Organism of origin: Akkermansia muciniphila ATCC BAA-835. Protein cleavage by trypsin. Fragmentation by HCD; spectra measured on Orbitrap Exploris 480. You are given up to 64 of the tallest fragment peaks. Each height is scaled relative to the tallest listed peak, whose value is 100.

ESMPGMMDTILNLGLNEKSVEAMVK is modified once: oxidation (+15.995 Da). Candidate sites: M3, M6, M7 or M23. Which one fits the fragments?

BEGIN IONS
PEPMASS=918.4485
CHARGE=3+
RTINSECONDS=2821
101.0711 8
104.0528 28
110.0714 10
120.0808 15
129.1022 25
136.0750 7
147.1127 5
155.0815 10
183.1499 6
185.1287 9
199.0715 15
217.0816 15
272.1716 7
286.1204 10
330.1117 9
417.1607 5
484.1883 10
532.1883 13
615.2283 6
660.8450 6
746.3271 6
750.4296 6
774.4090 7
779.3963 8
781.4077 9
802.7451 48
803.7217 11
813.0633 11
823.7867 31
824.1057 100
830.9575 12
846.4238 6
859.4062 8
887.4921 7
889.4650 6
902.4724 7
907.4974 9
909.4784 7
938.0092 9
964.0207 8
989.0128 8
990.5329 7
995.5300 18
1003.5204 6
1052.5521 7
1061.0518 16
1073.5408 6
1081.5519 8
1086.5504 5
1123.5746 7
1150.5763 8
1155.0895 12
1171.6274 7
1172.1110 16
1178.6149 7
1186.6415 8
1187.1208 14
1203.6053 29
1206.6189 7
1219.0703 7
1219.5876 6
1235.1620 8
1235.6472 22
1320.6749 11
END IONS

A modification at M23 accounts for y15++ at 830.9575, y18++ at 995.5300 and y12 at 1320.6749, whereas one at M7 does not. The evidence from y15++ at 830.9575, y18++ at 995.5300 and y19++ at 1061.0518 fits M23 and not M6. For y18++ at 995.5300, y19++ at 1061.0518 and y22++ at 1203.6053, M23 gives a match and placement on M3 gives none. The site turns out to be M23: ESMPGMMDTILNLGLNEKSVEAM(+15.99)VK.

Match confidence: 0.99
Peak assignments: 802.75 -> y22+++ | 1203.61 -> y22++ | 104.05 -> imm M | 129.10 -> y1-H2O | 995.53 -> y18++ | 1061.05 -> y19++ | 199.07 -> b2-H2O | 217.08 -> b2 | 532.19 -> int(PGMMD) | 830.96 -> y15++ | 1155.09 -> y21++ | 1320.67 -> y12 | 484.19 -> b5-H2O | 286.12 -> int(MPG) | 330.11 -> b3-H2O | 938.01 -> y17++ | 907.50 -> y8 | 1150.58 -> y10 | 779.40 -> y7 | 887.49 -> y16++ | 774.41 -> y14++ | 660.85 -> y12++ | 615.23 -> b6-H2O | 846.42 -> y23+++ | 417.16 -> int(MPGM) | 147.11 -> y1